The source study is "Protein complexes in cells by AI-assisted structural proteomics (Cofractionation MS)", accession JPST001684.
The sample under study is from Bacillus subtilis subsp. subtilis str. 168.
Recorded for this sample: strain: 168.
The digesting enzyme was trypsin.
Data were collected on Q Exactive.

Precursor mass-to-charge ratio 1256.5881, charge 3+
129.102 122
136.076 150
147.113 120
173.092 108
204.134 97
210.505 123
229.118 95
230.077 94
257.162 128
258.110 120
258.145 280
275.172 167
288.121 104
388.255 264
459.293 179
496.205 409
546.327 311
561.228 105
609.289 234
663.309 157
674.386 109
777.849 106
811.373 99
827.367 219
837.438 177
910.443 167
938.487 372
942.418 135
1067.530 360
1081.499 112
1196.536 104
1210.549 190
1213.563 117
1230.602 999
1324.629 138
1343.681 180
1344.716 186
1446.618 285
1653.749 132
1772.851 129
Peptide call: NDPYALHVNGEIDDVDDITAEQLYETYQSAIQK
Chance of being right: 0.99
Also possible: none
PTMs: none | Monoisotopic mass: 3766.7486 Da | Precursor mass error: -1.6 ppm | Explained intensity: 68% | Cleavages seen: 18 of 32
Assigned peaks:
| m/z | ion |
|---|---|
| 147.113 | y(1) |
| 275.172 | y(2) |
| 388.255 | y(3) |
| 459.293 | y(4) |
| 546.327 | y(5) |
| 674.386 | y(6) |
| 837.438 | y(7) |
| 938.487 | y(8) |
| 1067.530 | y(9) |
| 1230.602 | y(10) |
| 1343.681 | y(11) |
| 1772.851 | y(15) |
| 230.077 | b(2) |
| 561.228 | b(5) |
| 811.373 | b(7) |
| 910.443 | b(8) |
| 1081.499 | b(10) |
| 1210.549 | b(11) |
| 129.102 | y(1)-H2O |
| 257.162 | y(2)-H2O |
| 258.145 | y(2)-NH3 |
| 1213.563 | y(10)-NH3 |
| 173.092 | internal-TA |
| 229.118 | internal-ID |
| 258.110 | internal-EQ |
| 136.076 | immonium Y |